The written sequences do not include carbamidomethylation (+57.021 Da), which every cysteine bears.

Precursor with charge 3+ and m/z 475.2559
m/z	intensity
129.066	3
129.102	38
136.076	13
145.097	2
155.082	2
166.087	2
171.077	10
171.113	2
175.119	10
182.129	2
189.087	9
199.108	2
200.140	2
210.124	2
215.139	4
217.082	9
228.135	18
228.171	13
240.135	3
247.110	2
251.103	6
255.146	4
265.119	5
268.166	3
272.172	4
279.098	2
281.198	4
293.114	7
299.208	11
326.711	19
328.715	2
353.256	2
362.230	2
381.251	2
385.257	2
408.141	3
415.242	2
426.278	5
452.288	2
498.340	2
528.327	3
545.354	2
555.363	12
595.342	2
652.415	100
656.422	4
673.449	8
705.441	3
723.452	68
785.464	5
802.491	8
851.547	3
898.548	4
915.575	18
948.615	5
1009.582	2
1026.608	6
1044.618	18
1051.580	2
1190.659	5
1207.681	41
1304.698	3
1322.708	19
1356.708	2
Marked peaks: 175.119: y1, 545.354: y4, 673.449: y5, 802.491: y6, 915.575: y7, 1044.618: y8, 1207.681: y9, 1322.708: y10, 217.082: b2, 415.242: y3-NH3, 528.327: y4-NH3, 656.422: y5-NH3, 328.715: y5-NH3^2+, 785.464: y6-NH3, 898.548: y7-NH3, 1026.608: y8-H2O, 1190.659: y9-NH3, 595.342: y9-H2O^2+, 1304.698: y10-H2O, 189.087: a2, 408.141: internal DYE, 136.076: imm(Y)
Likeliest peptide: TDYEIEKITRR - near certain
Formula: C61H102N18O21; Calculated monoisotopic mass: 1422.7467 Da; Error: -0.6 ppm; Share of listed intensity explained: 33%; Bonds covered: 8 of 10; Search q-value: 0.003; Taxon: Caenorhabditis elegans; Stretches of unproven order: I8-R10

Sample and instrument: The specimen is from Caenorhabditis elegans. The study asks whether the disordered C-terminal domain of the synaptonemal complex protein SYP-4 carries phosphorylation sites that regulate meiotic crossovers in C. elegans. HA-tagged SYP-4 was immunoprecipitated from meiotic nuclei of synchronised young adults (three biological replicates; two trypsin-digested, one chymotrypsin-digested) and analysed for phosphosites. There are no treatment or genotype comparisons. Experimental condition: strain: syp-4::ha(ie29); gfp::cosa-1(meIs8); genotype: HA-tagged SYP-4, GFP-tagged COSA-1; material: meiotic nuclei from germline; time: young adult (48 hours after L1); medium: peptone-enriched nematode growth medium with E. coli OP50; treatment: bait: anti-HA antibody (SYP-4::HA); extract: anti-HA immunoprecipitation, in-gel digestion. Digestion was done with chymotrypsin.